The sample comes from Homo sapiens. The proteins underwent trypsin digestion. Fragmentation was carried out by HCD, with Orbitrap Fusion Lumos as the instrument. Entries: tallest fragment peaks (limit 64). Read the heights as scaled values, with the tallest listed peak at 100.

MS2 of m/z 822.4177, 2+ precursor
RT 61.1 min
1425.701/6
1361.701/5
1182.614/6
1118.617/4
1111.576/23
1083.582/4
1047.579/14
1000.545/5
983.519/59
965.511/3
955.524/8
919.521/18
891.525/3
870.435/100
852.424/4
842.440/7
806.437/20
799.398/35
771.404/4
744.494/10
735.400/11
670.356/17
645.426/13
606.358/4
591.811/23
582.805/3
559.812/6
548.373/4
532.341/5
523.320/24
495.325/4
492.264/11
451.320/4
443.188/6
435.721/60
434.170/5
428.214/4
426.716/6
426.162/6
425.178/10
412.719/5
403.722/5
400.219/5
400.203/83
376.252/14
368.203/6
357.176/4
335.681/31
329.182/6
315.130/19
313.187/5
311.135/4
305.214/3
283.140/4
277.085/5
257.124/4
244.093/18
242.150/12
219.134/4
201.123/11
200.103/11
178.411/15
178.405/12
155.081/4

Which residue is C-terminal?
Serine (S)

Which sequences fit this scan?
- (tmtpro)-AFM(ox)EALQAGADIS (99%)

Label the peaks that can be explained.
- 200.103: int. AGA
- 201.123: y2-H2O
- 219.134: y2
- 244.093: int. GAD
- 257.124: int. QAG
- 305.214: tag ion
- 313.187: int. ALQ
- 315.130: int. AGAD
- 357.176: int. GADI
- 376.252: b1
- 495.325: a2
- 523.320: b2
- 606.358: b3-CH4SO
- 670.356: b3
- 735.400: b4-CH4SO
- 771.404: a4
- 799.398: b4
- 806.437: b5-CH4SO
- 842.440: a5
- 852.424: b5-H2O
- 870.435: b5
- 919.521: b6-CH4SO
- 955.524: a6
- 965.511: b6-H2O
- 983.519: b6
- 1047.579: b7-CH4SO
- 1083.582: a7
- 1111.576: b7
- 1118.617: b8-CH4SO
- 1182.614: b8
- 1361.701: b11-CH4SO
- 1425.701: b11

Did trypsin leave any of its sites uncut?
There are none.